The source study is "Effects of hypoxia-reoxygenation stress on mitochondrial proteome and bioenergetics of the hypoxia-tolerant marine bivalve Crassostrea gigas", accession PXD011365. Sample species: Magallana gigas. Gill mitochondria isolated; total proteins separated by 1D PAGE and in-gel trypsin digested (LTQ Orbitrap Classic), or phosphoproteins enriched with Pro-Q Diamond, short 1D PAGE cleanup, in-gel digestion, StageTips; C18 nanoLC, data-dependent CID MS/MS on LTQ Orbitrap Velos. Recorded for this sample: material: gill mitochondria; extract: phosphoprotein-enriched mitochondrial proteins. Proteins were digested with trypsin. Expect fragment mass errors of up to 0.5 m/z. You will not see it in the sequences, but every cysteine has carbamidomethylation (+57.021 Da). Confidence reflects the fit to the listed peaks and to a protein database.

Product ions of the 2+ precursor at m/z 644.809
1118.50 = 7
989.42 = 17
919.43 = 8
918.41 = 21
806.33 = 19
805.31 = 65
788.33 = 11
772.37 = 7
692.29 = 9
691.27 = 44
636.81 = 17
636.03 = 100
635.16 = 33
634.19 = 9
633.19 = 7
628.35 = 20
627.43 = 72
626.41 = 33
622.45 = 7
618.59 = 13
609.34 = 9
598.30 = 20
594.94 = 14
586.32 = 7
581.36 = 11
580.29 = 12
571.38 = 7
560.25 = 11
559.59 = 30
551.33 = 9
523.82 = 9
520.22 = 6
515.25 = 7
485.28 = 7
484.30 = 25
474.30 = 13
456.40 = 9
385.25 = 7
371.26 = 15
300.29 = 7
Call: AVEALNGNDNSGK
Chance of being right: 0.99
Formula: C51H85N17O22
Theoretical neutral mass: 1287.6055 Da
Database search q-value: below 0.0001
Precursor neutral mass: 1287.603 Da
Marked peaks:
1118.50 = 7 (y11)
989.42 = 17 (y10)
919.43 = 8 (y9 isotope)
918.41 = 21 (y9)
806.33 = 19 (y8 isotope)
805.31 = 65 (y8)
788.33 = 11 (y8-NH3)
772.37 = 7 (n/a)
692.29 = 9 (y7 isotope)
691.27 = 44 (y7)
636.81 = 17 (n/a)
636.03 = 100 (p-H2O 2+)
635.16 = 33 (n/a)
634.19 = 9 (y6)
633.19 = 7 (n/a)
628.35 = 20 (n/a)
627.43 = 72 (n/a)
626.41 = 33 (n/a)
622.45 = 7 (n/a)
618.59 = 13 (n/a)
609.34 = 9 (y12 2+)
598.30 = 20 (b6)
594.94 = 14 (n/a)
586.32 = 7 (n/a)
581.36 = 11 (n/a)
580.29 = 12 (b6-H2O)
571.38 = 7 (n/a)
560.25 = 11 (n/a)
559.59 = 30 (y11 2+)
551.33 = 9 (n/a)
523.82 = 9 (n/a)
520.22 = 6 (y5)
515.25 = 7 (n/a)
485.28 = 7 (b5 isotope)
484.30 = 25 (b5)
474.30 = 13 (n/a)
456.40 = 9 (n/a)
385.25 = 7 (n/a)
371.26 = 15 (b4)
300.29 = 7 (b3)